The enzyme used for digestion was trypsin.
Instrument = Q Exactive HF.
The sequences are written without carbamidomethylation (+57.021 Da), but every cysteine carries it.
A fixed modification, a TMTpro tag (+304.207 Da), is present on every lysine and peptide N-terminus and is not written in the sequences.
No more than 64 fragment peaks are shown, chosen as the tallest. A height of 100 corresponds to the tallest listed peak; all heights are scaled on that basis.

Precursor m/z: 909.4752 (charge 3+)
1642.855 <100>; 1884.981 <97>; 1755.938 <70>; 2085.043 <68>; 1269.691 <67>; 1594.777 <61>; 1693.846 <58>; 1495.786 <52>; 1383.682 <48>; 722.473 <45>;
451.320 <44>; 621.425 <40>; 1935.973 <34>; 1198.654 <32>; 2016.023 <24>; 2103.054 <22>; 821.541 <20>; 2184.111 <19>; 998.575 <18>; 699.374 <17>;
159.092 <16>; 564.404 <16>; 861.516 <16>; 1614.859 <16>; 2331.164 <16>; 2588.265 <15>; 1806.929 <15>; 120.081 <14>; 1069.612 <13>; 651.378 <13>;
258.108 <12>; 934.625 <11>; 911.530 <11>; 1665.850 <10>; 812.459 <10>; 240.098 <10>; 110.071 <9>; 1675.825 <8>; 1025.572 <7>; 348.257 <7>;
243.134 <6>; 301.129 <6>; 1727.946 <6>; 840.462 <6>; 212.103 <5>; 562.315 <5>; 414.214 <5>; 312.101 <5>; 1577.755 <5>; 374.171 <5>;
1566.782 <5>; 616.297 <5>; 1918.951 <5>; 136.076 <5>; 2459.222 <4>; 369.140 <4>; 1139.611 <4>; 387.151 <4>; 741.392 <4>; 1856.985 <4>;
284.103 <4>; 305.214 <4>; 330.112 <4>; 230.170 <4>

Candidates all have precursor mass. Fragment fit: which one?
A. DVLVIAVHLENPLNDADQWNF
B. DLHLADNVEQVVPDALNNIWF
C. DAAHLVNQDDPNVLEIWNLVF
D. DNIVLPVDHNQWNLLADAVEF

DAAHLVNQDDPNVLEIWNLVF, candidate C. The b and y ions that match come to 0 for A, 0 for B, 10 for C and 0 for D.

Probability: 99%
Fragment assignments:
1594.777,b(12)
1693.846,b(13)
1383.682,b(10)
1935.973,b(15)
699.374,b(4)
159.092,immonium W
2331.164,b(18)-H2O
1806.929,b(14)
120.081,immonium F
911.530,b(6)
1665.850,a(13)
812.459,b(5)
110.071,immonium H
1675.825,b(13)-H2O
1025.572,b(7)
562.315,b(3)
414.214,IWN internal
1577.755,b(12)-NH3
1566.782,a(12)
1918.951,b(15)-NH3
305.214,tag ion